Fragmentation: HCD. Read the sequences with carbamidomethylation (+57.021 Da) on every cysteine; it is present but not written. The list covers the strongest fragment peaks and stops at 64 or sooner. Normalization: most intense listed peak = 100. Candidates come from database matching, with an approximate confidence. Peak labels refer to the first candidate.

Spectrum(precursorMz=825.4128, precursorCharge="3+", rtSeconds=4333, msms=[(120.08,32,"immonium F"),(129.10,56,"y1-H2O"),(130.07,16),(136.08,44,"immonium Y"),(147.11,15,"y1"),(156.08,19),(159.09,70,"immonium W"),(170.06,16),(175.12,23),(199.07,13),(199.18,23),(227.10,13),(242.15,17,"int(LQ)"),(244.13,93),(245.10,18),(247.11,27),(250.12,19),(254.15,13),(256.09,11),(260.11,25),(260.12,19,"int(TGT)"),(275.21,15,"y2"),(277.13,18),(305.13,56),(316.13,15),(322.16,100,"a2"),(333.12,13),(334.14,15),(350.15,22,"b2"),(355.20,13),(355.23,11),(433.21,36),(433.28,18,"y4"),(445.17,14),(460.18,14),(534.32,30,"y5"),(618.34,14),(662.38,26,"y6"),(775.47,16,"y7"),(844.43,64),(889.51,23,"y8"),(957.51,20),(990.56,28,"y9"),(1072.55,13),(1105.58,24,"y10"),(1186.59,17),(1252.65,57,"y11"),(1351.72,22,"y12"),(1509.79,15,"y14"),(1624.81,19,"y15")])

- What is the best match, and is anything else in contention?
  WYTGTLQDGTVFDTNIQTSAKK
Estimated probability: 99%

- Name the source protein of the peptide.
  Peptidyl-prolyl cis-trans isomerase FKBP3 (FKBP3, Q00688), residues 134 to 155.

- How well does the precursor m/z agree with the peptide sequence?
  Expected m/z 825.4114; deviation +1.6 ppm.

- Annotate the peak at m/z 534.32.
  For m/z 534.32, the assignment is y5: the last 5 residues (TSAKK), charge 1+.